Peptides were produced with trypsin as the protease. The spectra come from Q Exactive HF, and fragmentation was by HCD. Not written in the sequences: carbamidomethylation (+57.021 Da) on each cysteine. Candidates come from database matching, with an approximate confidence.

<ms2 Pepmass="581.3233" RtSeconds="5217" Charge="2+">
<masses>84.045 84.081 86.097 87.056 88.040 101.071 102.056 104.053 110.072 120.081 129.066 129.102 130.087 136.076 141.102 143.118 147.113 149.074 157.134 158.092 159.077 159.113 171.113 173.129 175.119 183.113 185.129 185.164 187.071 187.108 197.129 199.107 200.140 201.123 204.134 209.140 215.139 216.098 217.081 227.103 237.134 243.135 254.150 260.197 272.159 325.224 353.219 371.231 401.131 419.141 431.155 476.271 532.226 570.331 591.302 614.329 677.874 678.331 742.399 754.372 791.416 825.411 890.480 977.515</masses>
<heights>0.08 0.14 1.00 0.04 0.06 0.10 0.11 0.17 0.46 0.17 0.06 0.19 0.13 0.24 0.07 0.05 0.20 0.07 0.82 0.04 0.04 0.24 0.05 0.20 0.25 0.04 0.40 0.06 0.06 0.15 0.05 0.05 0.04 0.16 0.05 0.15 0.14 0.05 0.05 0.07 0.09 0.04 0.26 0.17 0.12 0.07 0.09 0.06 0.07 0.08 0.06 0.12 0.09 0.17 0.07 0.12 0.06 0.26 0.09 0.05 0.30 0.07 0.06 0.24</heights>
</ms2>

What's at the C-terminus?
Lysine [K].

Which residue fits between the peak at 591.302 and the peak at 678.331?
Delta = 87.029; match: serine (S) (residue mass 87.032).

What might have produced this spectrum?
ALSVISDSEIK (prob. 99%)

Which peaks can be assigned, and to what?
{"84.045": "imm E-18", "84.081": "imm K-17", "86.097": "imm L/I", "88.040": "imm D", "102.056": "imm E", "129.102": "y1-18", "130.087": "y1-17", "147.113": "y1", "157.134": "a2", "159.113": "int SV-28", "173.129": "int LS-28", "183.113": "int LS-18", "185.129": "b2", "187.108": "int SV", "201.123": "int LS", "215.139": "int EI-28", "217.081": "int SE", "243.135": "int EI", "254.150": "b3-18", "260.197": "y2", "272.159": "b3", "353.219": "b4-18", "371.231": "b4", "419.141": "int SDSE", "476.271": "y4", "591.302": "y5", "678.331": "y6", "791.416": "y7", "890.480": "y8", "977.515": "y9"}

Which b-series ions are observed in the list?
b2, b3 and b4.

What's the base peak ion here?
m/z 86.097, ion imm L/I, the immonium ion of leucine or isoleucine.